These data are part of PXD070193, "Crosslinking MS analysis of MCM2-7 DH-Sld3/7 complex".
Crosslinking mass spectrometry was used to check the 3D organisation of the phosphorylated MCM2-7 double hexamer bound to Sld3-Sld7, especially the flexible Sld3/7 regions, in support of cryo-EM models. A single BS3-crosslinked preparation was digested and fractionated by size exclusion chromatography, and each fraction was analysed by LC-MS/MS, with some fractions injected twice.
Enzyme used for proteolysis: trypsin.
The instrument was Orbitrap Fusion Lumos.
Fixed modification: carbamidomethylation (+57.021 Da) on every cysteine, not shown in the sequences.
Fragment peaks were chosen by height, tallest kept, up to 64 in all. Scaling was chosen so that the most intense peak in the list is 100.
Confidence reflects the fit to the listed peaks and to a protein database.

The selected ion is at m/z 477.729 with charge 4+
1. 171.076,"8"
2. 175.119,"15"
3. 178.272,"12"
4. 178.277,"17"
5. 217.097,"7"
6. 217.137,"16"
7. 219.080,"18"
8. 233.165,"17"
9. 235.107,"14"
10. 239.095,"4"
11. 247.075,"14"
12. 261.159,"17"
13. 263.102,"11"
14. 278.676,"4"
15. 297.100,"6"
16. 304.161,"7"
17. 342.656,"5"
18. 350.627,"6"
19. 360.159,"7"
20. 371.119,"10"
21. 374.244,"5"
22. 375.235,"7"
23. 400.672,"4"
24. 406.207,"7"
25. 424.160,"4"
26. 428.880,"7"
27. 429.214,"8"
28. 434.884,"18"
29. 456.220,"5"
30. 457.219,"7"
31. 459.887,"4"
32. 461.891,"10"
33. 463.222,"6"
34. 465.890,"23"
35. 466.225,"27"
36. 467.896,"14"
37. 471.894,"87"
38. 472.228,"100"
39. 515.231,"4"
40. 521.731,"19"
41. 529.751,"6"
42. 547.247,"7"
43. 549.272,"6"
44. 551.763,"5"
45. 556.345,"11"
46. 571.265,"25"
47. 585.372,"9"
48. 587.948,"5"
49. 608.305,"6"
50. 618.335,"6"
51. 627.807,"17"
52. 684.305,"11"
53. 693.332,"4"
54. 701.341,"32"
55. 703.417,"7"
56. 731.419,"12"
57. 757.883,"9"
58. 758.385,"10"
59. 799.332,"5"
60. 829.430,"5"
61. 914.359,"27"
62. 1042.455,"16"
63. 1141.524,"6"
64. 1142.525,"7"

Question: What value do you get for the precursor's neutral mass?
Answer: It comes to 1906.887 Da, via (m/z − 1.00728) × 4.

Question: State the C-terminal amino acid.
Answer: Arginine [R].

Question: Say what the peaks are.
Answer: y1 +R = 175.12, y2 +E = 304.16, y4 +NE = 547.25, y5 +H = 684.31, y5²⁺ = 342.66, y6 +D = 799.33, y7 +D = 914.36, y8 +K = 1042.46, y8²⁺ = 521.73, y9 +V = 1141.52, y9²⁺ = 571.27, y10²⁺ +I = 627.81, y11²⁺ +F = 701.34, y11³⁺ = 467.90, y12²⁺ +I = 757.88, y13³⁺ +M = 549.27, b2 +FD = 263.10, a2 = 235.11, internal DMI = 360.16, internal IFI = 374.24, y12²⁺+i = 758.39, y9+i = 1142.53

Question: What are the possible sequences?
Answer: FDMIFIVKDDHNEER (99%)

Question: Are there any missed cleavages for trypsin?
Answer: The chain stayed uncut after K8, which makes 1.

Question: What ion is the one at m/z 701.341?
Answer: m/z 701.341 corresponds to y11²⁺, i.e. the last 11 residues (FIVKDDHNEER), charge 2+.

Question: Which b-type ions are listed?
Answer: b2.

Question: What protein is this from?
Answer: Minichromosome maintenance protein 5 (MCM5, P29496), residues 550 to 564.